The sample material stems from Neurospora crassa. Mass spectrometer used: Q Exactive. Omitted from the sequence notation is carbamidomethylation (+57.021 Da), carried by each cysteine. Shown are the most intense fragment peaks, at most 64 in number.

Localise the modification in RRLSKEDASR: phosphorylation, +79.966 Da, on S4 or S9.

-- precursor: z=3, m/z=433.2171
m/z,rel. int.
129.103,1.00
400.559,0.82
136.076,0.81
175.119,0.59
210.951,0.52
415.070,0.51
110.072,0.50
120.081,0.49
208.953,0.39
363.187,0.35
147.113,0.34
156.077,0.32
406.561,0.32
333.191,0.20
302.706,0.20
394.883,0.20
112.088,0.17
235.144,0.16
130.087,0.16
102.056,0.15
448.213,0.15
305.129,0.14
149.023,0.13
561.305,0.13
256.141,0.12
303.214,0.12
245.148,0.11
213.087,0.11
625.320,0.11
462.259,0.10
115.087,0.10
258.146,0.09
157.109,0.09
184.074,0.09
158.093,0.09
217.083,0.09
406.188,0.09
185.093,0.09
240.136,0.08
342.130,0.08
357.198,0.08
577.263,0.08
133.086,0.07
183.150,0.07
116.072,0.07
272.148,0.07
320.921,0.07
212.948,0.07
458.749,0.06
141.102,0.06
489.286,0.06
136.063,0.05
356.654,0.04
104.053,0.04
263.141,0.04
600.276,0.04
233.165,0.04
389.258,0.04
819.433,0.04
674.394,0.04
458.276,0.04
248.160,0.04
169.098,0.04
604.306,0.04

Position of the modification: S4. Written out: RRLS(ph)KEDASR. The ions y3 at 333.191, y4 at 448.213 and y5 at 577.263 fit S4 and not S9.

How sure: 99%
Peak identities: 175.119 = y1 | 333.191 = y3 | 448.213 = y4 | 577.263 = y5 | 157.109 = b2++ | 158.093 = y1-NH3 | 248.160 = b4-H3PO4++ | 400.559 = prec-H3PO4+++ | 102.056 = imm. E | 112.088 = imm. R-NH3